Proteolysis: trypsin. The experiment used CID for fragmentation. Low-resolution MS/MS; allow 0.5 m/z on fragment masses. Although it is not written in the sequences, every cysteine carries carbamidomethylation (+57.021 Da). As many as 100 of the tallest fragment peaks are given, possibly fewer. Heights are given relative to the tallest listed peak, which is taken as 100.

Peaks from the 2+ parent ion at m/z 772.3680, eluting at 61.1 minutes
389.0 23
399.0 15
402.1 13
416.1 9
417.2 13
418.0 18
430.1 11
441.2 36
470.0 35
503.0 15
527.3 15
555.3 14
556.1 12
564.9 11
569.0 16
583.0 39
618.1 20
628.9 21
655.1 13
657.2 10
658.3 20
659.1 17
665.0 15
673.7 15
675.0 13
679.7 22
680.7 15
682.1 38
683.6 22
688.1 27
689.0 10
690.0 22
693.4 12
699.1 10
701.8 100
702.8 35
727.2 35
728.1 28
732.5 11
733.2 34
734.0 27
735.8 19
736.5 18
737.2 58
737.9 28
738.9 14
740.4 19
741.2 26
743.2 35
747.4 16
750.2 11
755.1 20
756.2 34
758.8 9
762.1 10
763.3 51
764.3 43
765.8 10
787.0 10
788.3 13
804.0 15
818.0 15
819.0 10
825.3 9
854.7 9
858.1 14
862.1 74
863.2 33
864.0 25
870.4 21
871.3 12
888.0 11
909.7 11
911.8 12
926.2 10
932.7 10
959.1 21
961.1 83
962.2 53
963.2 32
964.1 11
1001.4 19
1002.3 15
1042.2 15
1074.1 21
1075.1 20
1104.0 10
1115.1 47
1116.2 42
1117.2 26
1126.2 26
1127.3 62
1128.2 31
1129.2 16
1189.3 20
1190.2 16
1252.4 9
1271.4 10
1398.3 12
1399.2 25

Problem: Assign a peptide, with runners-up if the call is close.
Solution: APWDIVEDDNEIK
Certainty: 0.99

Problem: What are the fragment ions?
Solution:
| m/z | ion |
|---|---|
| 961.1 | y8 |
| 862.1 | y7 |
| 737.2 | y12^2+ |
| 962.2 | y8 13C |
| 763.3 | p-H2O^2+ |
| 583.0 | b5 |
| 682.1 | b6 |
| 470.0 | b4 |
| 733.2 | y6 |
| 863.2 | y7 13C |
| 389.0 | y3 |
| 1074.1 | y9 |
| 618.1 | y5 |
| 1189.3 | y10 |
| 1190.2 | y10 13C |
| 503.0 | y4 |
| 926.2 | b8 |